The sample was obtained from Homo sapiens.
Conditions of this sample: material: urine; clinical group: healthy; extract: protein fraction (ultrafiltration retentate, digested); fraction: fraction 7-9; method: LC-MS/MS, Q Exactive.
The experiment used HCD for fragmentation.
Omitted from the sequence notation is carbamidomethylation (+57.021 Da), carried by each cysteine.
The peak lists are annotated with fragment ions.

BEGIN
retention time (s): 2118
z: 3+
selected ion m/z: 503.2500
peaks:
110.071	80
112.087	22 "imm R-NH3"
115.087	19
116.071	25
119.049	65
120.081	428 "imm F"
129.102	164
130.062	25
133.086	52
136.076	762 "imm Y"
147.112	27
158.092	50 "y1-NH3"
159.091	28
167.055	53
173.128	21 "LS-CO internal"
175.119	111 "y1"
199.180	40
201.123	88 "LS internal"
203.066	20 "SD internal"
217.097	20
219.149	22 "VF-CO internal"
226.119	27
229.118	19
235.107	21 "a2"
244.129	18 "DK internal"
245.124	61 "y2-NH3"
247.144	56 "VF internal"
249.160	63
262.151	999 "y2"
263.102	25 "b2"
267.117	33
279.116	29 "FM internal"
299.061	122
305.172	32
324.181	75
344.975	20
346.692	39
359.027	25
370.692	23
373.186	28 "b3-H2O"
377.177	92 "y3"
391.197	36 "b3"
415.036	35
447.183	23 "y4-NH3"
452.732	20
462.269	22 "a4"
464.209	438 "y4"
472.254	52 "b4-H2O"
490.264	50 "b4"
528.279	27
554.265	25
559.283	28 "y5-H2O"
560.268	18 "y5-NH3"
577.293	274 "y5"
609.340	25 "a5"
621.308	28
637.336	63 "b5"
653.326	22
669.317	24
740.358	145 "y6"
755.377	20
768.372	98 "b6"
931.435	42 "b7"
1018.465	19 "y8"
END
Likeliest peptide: FDKVFMYLSDSR
Posterior probability: 0.90
Runners-up: none
PTMs: none
Molecular formula: C69H102N16O20S
Theoretical neutral mass: 1506.7177 Da
Precursor mass error: +6.9 ppm
Explained intensity: 77%
Bonds covered: 10 of 11
Protein's organism: Homo sapiens